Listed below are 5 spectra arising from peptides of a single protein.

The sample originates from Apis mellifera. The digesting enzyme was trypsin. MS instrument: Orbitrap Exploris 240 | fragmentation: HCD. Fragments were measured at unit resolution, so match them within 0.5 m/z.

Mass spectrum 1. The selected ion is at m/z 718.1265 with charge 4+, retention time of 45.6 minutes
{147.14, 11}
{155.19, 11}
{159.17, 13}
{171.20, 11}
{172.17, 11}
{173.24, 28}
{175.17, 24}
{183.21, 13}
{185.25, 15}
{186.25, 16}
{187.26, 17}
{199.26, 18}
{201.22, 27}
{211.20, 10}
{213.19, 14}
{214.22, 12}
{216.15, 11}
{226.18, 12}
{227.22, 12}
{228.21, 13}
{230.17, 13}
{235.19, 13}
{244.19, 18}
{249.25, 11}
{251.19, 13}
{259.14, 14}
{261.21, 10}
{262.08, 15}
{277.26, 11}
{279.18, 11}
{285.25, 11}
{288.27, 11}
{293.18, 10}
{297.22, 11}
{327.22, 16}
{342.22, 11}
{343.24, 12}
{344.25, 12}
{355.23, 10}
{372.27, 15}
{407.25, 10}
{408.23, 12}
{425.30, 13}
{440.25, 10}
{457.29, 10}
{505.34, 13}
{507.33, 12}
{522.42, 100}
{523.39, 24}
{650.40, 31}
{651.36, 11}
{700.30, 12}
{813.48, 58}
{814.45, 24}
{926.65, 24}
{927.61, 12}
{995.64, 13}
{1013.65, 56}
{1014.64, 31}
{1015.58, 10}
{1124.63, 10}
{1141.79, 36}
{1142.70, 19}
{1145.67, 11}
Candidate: LSNGLGPIKDIDYENVQSLYQPHLR
ID confidence: firm
Alternatives: nothing close
Ion assignments: 173.24: a2, 175.17: y1, 183.21: b2-H2O, 201.22: b2, 213.19: y3^2+, 288.27: y2, 297.22: b3-H2O, 344.25: a4, 355.23: b4-NH3, 372.27: b4, 425.30: y3, 505.34: y4-NH3, 507.33: y8^2+, 522.42: y4, 523.39: y4 M+1, 650.40: y5, 651.36: y5 M+1, 813.48: y6, 814.45: y6 M+1, 926.65: y7, 927.61: y7 M+1, 995.64: b10 or y16^2+, 1013.65: y8, 1014.64: y8 M+1, 1124.63: y9-NH3, 1141.79: y9, 1142.70: y9 M+1

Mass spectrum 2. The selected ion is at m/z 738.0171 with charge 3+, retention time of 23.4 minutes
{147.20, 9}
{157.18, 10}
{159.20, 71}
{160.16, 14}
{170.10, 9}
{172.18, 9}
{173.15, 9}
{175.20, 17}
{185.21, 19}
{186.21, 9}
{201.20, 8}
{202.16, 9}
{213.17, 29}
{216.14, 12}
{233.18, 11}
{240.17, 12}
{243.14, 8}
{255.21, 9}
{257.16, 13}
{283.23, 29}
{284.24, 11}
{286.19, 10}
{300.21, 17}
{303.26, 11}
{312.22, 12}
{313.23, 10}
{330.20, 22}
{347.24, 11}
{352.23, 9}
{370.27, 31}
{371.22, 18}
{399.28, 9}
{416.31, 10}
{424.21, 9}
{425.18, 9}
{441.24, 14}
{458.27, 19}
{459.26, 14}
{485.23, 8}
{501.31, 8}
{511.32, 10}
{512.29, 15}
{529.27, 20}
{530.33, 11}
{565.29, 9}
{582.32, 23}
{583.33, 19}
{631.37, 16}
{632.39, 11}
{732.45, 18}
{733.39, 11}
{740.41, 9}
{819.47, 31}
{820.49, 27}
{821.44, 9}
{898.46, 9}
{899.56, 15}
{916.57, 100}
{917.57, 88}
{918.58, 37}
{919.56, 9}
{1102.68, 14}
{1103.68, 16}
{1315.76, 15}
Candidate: NSQQAPGQSPDWPSTSQIQR
ID confidence: firm
Alternatives: nothing close
Ion assignments: 157.18: y1-H2O, 159.20: immonium W, 175.20: y1, 202.16: b2, 286.19: y2-NH3, 303.26: y2, 312.22: b3-H2O, 330.20: b3, 399.28: y3-NH3, 416.31: y3, 441.24: b4-NH3, 458.27: b4, 501.31: a5, 511.32: b5-H2O, 512.29: b5-NH3, 529.27: b5, 631.37: y5, 732.45: y6, 819.47: y7, 898.46: b9, 916.57: y8, 1102.68: y9

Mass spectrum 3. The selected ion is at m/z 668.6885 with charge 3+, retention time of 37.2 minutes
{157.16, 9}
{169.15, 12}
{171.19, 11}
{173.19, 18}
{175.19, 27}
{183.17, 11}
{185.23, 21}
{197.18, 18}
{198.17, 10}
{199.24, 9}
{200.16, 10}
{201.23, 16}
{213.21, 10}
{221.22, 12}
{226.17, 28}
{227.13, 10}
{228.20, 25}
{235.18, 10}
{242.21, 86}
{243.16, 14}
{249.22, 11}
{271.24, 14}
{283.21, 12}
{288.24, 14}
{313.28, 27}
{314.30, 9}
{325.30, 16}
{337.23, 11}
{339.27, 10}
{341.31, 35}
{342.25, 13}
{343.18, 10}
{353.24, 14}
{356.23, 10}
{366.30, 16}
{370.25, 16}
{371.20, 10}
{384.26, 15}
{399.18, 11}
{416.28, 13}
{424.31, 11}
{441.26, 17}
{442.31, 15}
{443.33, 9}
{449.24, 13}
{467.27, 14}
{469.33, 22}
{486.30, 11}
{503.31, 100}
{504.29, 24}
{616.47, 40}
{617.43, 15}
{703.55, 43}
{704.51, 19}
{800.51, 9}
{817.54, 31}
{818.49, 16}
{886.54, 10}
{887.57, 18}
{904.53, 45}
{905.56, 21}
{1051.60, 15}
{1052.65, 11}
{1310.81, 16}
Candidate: AGLVQPQGTTFSNSISQLR
ID confidence: firm
Alternatives: nothing close
Ion assignments: 157.16: y1-H2O, 175.19: y1, 242.21: b3, 271.24: y2-NH3, 288.24: y2, 313.28: a4, 341.31: b4, 416.28: y3, 469.33: b5, 486.30: y4-NH3, 503.31: y4, 504.29: y4 M+1, 616.47: y5, 617.43: y5 M+1, 703.55: y6, 704.51: y6 M+1, 800.51: y7-NH3, 817.54: y7, 818.49: y7 M+1, 886.54: y8-H2O, 887.57: y8-NH3, 904.53: y8, 905.56: y8 M+1, 1051.60: y9, 1052.65: y9 M+1, 1310.81: y12

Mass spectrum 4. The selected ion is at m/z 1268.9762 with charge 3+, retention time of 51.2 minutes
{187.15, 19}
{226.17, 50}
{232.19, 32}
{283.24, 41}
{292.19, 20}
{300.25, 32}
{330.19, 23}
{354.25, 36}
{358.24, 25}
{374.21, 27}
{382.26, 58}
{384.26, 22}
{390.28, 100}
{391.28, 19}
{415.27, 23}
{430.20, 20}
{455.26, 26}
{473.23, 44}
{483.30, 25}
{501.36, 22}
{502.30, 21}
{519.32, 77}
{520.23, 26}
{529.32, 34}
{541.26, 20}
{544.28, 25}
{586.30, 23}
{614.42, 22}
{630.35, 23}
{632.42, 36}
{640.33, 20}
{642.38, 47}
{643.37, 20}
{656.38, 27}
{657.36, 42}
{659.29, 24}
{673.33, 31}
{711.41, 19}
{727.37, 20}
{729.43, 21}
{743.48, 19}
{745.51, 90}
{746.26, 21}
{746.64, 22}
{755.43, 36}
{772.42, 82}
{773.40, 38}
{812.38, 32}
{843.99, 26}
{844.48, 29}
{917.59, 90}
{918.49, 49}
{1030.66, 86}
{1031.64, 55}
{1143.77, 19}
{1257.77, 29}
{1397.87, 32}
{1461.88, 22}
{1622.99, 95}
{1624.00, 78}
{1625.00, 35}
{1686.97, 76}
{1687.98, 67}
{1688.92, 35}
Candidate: DAIDSGNVITPQGVFLSLYQPQGM(+15.99)NILGDLIEGTGR
ID confidence: firm
Alternatives: nothing close
Ion assignments: 187.15: b2, 232.19: y2, 300.25: b3, 390.28: y4, 391.28: y4 M+1, 415.27: b4, 501.36: y5-H2O, 519.32: y5, 520.23: y5 M+1, 541.26: b6-H2O, 614.42: y6-H2O, 632.42: y6, 656.38: b7-NH3, 673.33: b7, 745.51: y7, 755.43: b8-NH3, 772.42: b8, 773.40: b8 M+1, 843.99: y16^2+, 917.59: y9, 918.49: y9 M+1, 1030.66: y10, 1031.64: y10 M+1, 1143.77: y11, 1257.77: y12, 1461.88: y14, 1686.97: y16, 1687.98: y16 M+1

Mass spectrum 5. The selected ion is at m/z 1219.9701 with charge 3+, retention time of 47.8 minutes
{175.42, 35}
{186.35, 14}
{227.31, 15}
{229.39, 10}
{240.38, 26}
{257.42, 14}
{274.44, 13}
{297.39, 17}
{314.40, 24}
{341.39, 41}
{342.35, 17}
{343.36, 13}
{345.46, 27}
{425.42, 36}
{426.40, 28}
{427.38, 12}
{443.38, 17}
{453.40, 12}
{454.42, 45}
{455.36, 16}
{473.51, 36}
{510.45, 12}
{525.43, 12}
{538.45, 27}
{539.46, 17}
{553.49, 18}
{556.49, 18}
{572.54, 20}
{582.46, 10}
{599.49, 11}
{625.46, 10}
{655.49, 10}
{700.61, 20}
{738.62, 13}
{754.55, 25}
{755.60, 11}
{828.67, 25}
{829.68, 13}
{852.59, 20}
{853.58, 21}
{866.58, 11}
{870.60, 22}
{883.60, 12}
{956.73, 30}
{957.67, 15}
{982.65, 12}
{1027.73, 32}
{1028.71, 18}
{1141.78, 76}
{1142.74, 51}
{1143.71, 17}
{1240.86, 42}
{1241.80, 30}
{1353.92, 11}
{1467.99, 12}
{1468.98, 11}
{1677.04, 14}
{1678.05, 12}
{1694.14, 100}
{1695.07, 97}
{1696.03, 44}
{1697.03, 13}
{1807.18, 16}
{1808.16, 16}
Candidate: EQGQISQVGGGIQQNVEVLPENLVNAQQQVQAVR
ID confidence: firm
Alternatives: nothing close
Ion assignments: 175.42: y1, 240.38: b2-H2O, 257.42: y2-NH3, 274.44: y2, 297.39: b3-H2O, 345.46: y3, 425.42: b4-H2O, 443.38: b4, 473.51: y4, 538.45: b5-H2O, 556.49: b5, 572.54: y5, 625.46: b6-H2O, 700.61: y6, 754.55: b7-NH3, 755.60: b7-NH3 M+1, 828.67: y7, 829.68: y7 M+1, 852.59: b8-H2O, 853.58: b8-NH3, 870.60: b8, 956.73: y8, 957.67: y8 M+1, 1027.73: y9, 1028.71: y9 M+1, 1141.78: y10, 1142.74: y10 M+1, 1240.86: y11, 1241.80: y11 M+1, 1353.92: y12, 1467.99: y13, 1468.98: y13 M+1, 1677.04: y15-NH3, 1678.05: y15-NH3 M+1, 1694.14: y15, 1695.07: y15 M+1, 1807.18: y16, 1808.16: y16 M+1

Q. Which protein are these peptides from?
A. Hexamerin 110 (Hex110, A0A7M6UMR7).

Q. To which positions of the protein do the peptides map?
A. AGLVQPQGTTFSNSISQLR (83-101), LSNGLGPIKDIDYENVQSLYQPHLR (292-316), DAIDSGNVITPQGVFLSLYQPQGMNILGDLIEGTGR (352-387), NSQQAPGQSPDWPSTSQIQR (579-598), EQGQISQVGGGIQQNVEVLPENLVNAQQQVQAVR (682-715).

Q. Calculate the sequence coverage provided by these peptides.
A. Together they cover 134 out of 1010 residues (13%).